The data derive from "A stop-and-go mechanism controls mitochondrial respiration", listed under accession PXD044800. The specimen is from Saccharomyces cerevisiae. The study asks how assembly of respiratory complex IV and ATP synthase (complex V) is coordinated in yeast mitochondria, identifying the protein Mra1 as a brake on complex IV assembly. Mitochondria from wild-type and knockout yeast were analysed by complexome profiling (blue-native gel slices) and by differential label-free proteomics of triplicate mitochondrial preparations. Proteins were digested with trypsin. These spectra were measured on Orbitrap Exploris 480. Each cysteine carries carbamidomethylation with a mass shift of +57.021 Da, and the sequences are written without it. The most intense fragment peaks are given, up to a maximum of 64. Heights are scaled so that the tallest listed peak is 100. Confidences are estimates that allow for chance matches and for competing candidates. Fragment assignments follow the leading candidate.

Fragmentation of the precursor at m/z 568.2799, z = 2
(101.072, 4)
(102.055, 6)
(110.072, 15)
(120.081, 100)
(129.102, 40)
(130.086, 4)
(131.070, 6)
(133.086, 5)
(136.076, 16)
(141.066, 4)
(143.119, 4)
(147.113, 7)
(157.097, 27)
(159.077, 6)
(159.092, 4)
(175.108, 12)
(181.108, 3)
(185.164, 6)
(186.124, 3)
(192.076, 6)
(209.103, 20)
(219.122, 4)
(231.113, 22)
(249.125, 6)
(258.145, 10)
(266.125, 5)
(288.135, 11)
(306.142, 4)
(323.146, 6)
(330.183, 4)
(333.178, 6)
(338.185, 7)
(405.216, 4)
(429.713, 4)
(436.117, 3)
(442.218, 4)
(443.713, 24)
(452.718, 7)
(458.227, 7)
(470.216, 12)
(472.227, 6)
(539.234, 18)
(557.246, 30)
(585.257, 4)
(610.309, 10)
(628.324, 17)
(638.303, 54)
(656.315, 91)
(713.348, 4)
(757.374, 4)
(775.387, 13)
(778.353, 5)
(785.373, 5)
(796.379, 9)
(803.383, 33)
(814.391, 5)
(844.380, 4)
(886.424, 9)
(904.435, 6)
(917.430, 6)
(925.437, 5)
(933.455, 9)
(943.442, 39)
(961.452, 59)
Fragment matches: 110.07 -> immonium H | 120.08 -> immonium F | 141.07 -> TG-18 internal | 157.10 -> y2-18 | 159.08 -> TG internal | 175.11 -> y2 | 181.11 -> a2 | 209.10 -> b2 | 231.11 -> FT-18 internal | 249.13 -> FT internal | 258.15 -> TGV internal | 266.13 -> b3 | 288.14 -> FTG-18 internal | 306.14 -> FTG internal | 323.15 -> b4 | 333.18 -> y4 | 405.22 -> VFTG internal | 442.22 -> a5 | 443.71 -> b9-18(2+) | 452.72 -> b9(2+) | 470.22 -> b5 | 472.23 -> b10-18(2+) | 539.23 -> b6-18 | 557.25 -> b6 | 628.32 -> a7 | 638.30 -> b7-18 | 656.32 -> b7 | 775.39 -> a8 | 785.37 -> b8-18 | 803.38 -> b8 | 886.42 -> b9-18 | 904.44 -> b9 | 933.46 -> a10 | 943.44 -> b10-18 | 961.45 -> b10
Candidates, best first:
* AHGGFSVFTGVG, secure
Modified residues: none; Chemical formula: C52H74N14O15; Monoisotopic mass: 1134.5458 Da; Intensity explained: 78%; Bonds covered: 9 of 11; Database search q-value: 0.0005; Species: Saccharomyces cerevisiae; Measured neutral mass: 1134.545 Da; Stretches of unproven order: A1-H2, V11-G12